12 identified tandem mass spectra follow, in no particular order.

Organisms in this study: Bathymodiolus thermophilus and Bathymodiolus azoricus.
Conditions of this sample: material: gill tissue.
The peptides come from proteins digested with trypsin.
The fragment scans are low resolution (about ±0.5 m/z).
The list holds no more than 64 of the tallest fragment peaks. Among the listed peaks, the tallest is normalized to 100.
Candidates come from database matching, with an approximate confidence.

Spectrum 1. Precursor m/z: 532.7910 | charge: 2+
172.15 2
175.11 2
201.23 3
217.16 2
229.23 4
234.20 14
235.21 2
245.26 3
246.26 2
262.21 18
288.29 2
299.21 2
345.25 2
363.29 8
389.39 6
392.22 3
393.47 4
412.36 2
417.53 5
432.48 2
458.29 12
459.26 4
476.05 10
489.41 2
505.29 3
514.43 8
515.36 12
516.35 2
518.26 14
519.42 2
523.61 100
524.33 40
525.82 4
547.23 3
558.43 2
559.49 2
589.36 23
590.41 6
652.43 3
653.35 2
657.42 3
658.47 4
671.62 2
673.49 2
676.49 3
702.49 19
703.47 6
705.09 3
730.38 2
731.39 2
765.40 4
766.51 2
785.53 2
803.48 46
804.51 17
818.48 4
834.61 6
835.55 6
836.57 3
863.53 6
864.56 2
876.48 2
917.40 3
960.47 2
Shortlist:
- NFTLAETIR 99%
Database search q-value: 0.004
Peaks accounted for: 523.61 parent-H2O++, 803.48 y7, 589.36 y5, 702.49 y6, 262.21 b2, 804.51 y7 iso1, 234.20 a2, 518.26 y4, 458.29 b4-H2O, 476.05 y8++, 363.29 b3, 703.47 y6 iso1, 389.39 y3, 590.41 y5 iso1, 658.47 b6-H2O, 547.23 b5, 245.26 b2-NH3, 676.49 b6, 288.29 y2, 175.11 y1, 345.25 b3-H2O, 785.53 y7-H2O

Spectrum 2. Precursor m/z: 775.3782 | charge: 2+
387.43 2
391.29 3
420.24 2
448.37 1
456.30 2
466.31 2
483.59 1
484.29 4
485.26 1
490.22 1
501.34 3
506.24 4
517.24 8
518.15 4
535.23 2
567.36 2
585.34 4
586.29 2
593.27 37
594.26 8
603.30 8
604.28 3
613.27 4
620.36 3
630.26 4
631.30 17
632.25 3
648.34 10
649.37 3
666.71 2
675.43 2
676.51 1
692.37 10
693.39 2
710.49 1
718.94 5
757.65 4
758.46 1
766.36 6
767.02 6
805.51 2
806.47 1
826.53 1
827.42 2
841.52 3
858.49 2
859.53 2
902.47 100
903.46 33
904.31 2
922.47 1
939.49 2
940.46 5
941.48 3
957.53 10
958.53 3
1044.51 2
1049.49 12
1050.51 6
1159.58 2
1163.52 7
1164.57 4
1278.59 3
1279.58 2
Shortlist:
- ISADNFPLVSDSER 99%
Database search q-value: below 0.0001
Peaks accounted for: 902.47 y8, 593.27 y5, 903.46 y8 iso1, 631.30 b6-NH3, 1049.49 y9, 648.34 b6, 957.53 b9, 692.37 y6, 594.26 y5 iso1, 1163.52 y10, 1050.51 y9 iso1, 766.36 parent-H2O++, 718.94 y13++, 940.46 b9-NH3, 484.29 b5-NH3, 630.26 b6-H2O, 1164.57 y10 iso1, 506.24 y4, 391.29 y3, 649.37 b6 iso1, 632.25 b6-NH3 iso1, 958.53 b9 iso1, 941.48 b9-NH3 iso1, 1278.59 y11, 620.36 a6, 501.34 b5, 841.52 b8-NH3, 805.51 y7, 939.49 b9-H2O, 1279.58 y11 iso1, 693.39 y6 iso1, 1159.58 b11, 858.49 b8, 1044.51 b10, 806.47 y7 iso1, 485.26 b5-NH3 iso1

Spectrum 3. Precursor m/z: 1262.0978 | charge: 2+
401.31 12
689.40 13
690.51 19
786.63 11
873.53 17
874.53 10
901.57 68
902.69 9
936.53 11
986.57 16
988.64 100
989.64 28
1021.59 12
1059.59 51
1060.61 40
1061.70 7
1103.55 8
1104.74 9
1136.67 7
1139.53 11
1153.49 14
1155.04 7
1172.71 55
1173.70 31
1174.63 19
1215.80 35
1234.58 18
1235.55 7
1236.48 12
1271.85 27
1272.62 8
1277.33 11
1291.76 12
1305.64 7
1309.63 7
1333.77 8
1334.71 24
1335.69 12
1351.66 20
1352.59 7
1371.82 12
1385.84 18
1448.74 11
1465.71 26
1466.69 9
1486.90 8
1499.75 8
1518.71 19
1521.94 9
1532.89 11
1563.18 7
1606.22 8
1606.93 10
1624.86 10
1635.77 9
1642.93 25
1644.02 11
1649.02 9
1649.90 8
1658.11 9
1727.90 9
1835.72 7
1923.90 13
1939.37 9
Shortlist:
- TMQDGDLNYDVVIASPDAMGVVGR 90%
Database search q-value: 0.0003
Peaks accounted for: 988.64 y10, 901.57 y9, 1172.71 y12, 1059.59 y11, 1060.61 y11 iso1, 1173.70 y12 iso1, 989.64 y10 iso1, 1271.85 y13, 1334.71 b12-NH3, 1351.66 b12, 1518.71 b14-NH3, 1234.58 b11-H2O, 1153.49 b10, 689.40 y7, 1021.59 b9-NH3, 1335.69 b12-NH3 iso1, 902.69 y9 iso1, 1649.02 y16, 1649.90 y16 iso1, 1333.77 b12-H2O, 1352.59 b12 iso1, 1136.67 b10-NH3

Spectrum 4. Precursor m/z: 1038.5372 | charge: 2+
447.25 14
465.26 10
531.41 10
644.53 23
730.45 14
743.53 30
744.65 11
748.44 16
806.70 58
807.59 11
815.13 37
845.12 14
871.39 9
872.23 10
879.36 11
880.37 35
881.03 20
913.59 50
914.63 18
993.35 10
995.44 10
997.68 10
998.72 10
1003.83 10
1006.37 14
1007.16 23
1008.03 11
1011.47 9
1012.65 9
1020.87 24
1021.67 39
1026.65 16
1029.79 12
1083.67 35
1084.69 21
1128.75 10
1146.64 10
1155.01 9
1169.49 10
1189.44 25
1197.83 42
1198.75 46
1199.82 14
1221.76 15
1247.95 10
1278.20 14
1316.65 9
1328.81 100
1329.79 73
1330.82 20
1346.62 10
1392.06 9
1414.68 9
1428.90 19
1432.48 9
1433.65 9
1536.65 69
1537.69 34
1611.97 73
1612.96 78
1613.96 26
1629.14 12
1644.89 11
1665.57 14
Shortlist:
- STEM(+15.99)PSVMNGLGIVIVSTPK 99%
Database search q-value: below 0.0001
Peaks accounted for: 1328.81 y13, 1612.96 y16 iso1, 1329.79 y13 iso1, 1611.97 y16, 806.70 y16++, 913.59 y9, 1197.83 y12, 1083.67 y11, 880.37 y17++, 743.53 y7, 644.53 y6, 1084.69 y11 iso1, 914.63 y9 iso1, 748.44 b7, 1026.65 y10, 447.25 b4-H2O, 730.45 b7-H2O, 1029.79 parent-H2O++, 879.36 b8, 1644.89 b16, 744.65 y7 iso1, 993.35 b9, 531.41 y5, 465.26 b4, 1414.68 b14-H2O, 1316.65 b13-NH3

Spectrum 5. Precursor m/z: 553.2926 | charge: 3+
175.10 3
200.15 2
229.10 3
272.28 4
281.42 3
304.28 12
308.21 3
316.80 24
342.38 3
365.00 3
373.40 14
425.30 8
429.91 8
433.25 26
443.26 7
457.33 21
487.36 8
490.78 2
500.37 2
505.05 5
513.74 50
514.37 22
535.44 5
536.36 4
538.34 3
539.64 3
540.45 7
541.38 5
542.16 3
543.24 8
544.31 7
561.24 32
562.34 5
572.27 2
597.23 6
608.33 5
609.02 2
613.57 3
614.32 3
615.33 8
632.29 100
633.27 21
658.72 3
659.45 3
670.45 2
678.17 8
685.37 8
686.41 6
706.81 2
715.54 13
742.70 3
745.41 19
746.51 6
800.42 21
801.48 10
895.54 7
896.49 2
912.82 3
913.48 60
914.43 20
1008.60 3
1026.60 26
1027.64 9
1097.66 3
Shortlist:
- IDLTLEDLIAQEER 99%
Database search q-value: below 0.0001
Peaks accounted for: 632.29 y5, 913.48 b8, 513.74 b9++, 561.24 y4, 1026.60 b9, 433.25 y3, 316.80 y5++, 800.42 b7, 633.27 y5 iso1, 457.33 b8++, 914.43 b8 iso1, 745.41 y6, 373.40 y6++, 715.54 y12++, 304.28 y2, 801.48 b7 iso1, 1027.64 b9 iso1, 685.37 b6, 615.33 y5-NH3, 429.91 y7++, 425.30 b4-H2O, 487.36 y8++, 895.54 b8-H2O, 443.26 b4, 746.51 y6 iso1, 608.33 y10++, 562.34 y4 iso1, 1097.66 b10, 1008.60 b9-H2O, 538.34 b5-H2O, 175.10 y1, 229.10 b2, 614.32 y5-H2O, 896.49 b8-H2O iso1

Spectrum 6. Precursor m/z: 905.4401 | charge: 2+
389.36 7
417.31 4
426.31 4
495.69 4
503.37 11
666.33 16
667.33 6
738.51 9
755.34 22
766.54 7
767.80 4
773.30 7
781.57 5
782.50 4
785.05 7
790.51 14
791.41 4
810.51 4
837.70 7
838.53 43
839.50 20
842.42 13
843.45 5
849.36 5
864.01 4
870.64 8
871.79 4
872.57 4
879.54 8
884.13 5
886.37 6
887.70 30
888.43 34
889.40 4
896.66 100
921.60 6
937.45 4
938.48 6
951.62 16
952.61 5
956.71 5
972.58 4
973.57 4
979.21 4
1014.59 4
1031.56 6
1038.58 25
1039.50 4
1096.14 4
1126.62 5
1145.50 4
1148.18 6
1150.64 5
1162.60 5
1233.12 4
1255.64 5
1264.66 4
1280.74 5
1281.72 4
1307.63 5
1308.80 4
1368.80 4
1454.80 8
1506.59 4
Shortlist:
- QLNSSNQSLGDYNTLR 99%
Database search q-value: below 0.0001
Peaks accounted for: 896.66 parent-H2O++, 838.53 y7, 1038.58 y9, 755.34 b7-NH3, 839.50 y7 iso1, 951.62 y8, 666.33 y5, 842.42 b8-NH3, 503.37 y4, 1454.80 y13, 389.36 y3, 785.05 y14++, 667.33 y5 iso1, 952.61 y8 iso1, 843.45 b8-NH3 iso1, 1280.74 y11, 781.57 y6, 1126.62 b11-H2O, 1307.63 b12, 1039.50 y9 iso1, 426.31 b4-NH3, 972.58 b9, 1281.72 y11 iso1, 1308.80 b12 iso1

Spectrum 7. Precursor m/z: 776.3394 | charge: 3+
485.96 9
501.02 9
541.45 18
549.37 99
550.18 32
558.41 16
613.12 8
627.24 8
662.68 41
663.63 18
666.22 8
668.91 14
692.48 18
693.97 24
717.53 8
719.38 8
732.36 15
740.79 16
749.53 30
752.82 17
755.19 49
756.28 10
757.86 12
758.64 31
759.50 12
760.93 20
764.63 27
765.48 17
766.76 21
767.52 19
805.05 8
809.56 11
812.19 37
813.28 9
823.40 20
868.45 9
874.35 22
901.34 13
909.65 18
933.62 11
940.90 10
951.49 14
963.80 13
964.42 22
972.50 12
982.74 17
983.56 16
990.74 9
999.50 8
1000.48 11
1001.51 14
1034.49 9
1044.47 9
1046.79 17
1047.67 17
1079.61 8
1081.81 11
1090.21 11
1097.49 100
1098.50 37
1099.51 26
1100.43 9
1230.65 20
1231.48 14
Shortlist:
- M(+15.99)SQFEALM(+15.99)EMPPFEDHVEK 90%
- M(+15.99)SQFEALMEM(+15.99)PPFEDHVEK 10%
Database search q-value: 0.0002
Peaks accounted for for the first candidate: 1097.49 y9, 549.37 y9++, 1098.50 y9 iso1, 823.40 b7, 1230.65 b10, 909.65 y15++, 752.82 y12++, 1231.48 b10 iso1, 809.56 y13++, 1000.48 y8, 627.24 y5

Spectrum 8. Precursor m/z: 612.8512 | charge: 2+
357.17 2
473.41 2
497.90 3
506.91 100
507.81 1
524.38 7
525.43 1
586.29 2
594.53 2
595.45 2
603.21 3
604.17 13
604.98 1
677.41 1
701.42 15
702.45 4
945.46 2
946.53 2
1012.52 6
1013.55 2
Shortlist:
- VLPTLPSEVNR 90%
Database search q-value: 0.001
Peaks accounted for: 506.91 y9++, 701.42 y6, 524.38 b5, 1012.52 y9, 702.45 y6 iso1, 603.21 b6-H2O, 497.90 y9-H2O++, 586.29 y5-H2O, 1013.55 y9 iso1, 525.43 b5 iso1

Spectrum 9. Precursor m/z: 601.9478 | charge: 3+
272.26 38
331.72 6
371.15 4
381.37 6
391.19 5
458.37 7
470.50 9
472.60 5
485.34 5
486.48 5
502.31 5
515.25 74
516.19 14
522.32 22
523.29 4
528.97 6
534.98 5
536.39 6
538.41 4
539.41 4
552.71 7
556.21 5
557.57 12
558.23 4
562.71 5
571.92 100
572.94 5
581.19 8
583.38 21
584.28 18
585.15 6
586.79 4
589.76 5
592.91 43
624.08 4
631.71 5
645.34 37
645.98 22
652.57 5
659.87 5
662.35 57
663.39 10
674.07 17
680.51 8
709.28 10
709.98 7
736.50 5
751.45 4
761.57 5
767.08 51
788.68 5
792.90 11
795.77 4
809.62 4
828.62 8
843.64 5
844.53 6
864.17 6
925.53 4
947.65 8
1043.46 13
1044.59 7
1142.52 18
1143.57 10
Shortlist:
- VDYGHAEAAEVFGADPR 99%
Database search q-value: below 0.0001
Peaks accounted for: 571.92 b11++, 515.25 y5, 662.35 y6, 767.08 b15++, 272.26 y2, 645.34 b12++, 522.32 b10++, 1142.52 b11, 674.07 b13++, 516.19 y5 iso1, 1043.46 b10, 709.28 b14++, 663.39 y6 iso1, 1143.57 b11 iso1, 581.19 y11++, 1044.59 b10 iso1, 331.72 y6++

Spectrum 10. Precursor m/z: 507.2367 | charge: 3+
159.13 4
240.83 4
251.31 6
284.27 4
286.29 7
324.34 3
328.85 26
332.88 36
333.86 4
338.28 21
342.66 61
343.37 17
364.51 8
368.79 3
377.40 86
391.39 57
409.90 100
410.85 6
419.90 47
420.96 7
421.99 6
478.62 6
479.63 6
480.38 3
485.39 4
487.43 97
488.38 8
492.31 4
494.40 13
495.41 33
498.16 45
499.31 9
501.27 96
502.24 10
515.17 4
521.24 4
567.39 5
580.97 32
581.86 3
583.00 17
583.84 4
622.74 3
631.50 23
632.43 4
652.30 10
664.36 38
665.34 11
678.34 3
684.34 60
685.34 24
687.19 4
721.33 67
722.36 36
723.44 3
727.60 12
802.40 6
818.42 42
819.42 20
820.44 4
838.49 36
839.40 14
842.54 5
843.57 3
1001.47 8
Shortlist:
- EETRWPGYYYR 99%
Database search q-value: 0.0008
Peaks accounted for: 409.90 y6++, 501.27 y3, 721.33 y5, 342.66 b5-H2O++, 684.34 b5-H2O, 391.39 b6-H2O++, 419.90 b7-H2O++, 818.42 y6, 664.36 y4, 332.88 y4++, 722.36 y5 iso1, 580.97 y8++, 685.34 b5-H2O iso1, 631.50 y9++, 338.28 y2, 819.42 y6 iso1, 583.00 b9-H2O++, 665.34 y4 iso1, 502.24 y3 iso1, 1001.47 b8-H2O, 251.31 y3++, 159.13 Imm-W

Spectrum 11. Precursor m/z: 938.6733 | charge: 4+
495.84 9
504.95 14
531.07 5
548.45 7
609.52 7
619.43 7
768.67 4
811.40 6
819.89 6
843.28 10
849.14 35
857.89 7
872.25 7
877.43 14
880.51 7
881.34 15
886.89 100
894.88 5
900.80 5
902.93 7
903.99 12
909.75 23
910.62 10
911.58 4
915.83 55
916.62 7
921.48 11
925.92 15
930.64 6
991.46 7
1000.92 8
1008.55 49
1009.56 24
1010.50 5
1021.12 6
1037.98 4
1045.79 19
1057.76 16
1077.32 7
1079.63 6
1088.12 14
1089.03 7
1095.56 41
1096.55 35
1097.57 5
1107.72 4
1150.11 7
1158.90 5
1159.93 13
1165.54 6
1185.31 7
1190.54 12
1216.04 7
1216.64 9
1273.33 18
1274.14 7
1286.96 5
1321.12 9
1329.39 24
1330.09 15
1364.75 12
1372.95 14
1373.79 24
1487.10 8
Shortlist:
- TGNTNGDSDHTAISHFSQEITTDNISPEYQSQTR 90%
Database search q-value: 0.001
Peaks accounted for: 886.89 b25+++, 915.83 b26+++, 1008.55 y8, 1095.56 y9, 849.14 b24+++, 1096.55 y9 iso1, 1009.56 y8 iso1, 1329.39 b25++, 1088.12 b30+++, 504.95 y8++, 1372.95 b26++, 1190.54 y10-H2O, 1000.92 b19++, 619.43 y5, 548.45 y9++, 1107.72 b21++

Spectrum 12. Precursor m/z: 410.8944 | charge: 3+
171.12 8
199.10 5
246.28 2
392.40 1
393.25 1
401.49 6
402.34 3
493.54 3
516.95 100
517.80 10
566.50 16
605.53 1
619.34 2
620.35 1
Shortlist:
- VVGNSGDKVEVK 90%
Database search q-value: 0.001
Peaks accounted for: 516.95 y10++, 566.50 y11++, 171.12 a2, 199.10 b2, 493.54 b10++, 246.28 y2